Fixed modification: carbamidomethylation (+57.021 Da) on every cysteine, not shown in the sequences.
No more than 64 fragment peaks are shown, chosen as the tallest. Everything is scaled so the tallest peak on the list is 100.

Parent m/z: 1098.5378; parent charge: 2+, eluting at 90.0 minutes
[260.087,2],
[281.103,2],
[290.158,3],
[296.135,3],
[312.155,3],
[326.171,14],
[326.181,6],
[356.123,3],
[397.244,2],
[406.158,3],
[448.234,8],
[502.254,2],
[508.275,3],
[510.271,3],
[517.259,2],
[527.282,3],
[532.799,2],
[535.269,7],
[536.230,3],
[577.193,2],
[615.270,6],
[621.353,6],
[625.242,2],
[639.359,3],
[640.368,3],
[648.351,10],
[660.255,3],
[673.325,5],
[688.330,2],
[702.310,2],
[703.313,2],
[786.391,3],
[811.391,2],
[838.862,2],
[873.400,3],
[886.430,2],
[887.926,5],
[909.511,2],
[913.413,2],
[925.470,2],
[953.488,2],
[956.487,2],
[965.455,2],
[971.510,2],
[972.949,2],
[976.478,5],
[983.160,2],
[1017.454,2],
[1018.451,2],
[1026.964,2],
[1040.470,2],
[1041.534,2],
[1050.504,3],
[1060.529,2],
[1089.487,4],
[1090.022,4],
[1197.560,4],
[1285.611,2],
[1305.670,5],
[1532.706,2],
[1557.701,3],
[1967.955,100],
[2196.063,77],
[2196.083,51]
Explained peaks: 1967.955: y18 | 2196.063: p | 326.171: b3 | 648.351: y6 | 448.234: y4 | 535.269: y5 | 621.353: b6-H2O | 1090.022: p-NH3++ | 786.391: b7 | 508.275: b5-H2O | 1557.701: y14 | 639.359: b6 | 886.430: y16++ | 517.259: y5-H2O
Candidates, best first:
1) DIPVTIM[Oxidation]DVFDQSALSTEAK | 90%
Modifications: oxidation on M7
Elemental formula: C95H154N22O35S
Calculated mass: 2195.0668 Da
Bonds covered: 8 of 19
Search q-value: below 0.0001

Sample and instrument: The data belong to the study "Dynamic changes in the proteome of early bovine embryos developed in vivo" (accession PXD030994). The specimen is from Bos taurus. The enzyme used for digestion was trypsin. The instrument was timsTOF Pro.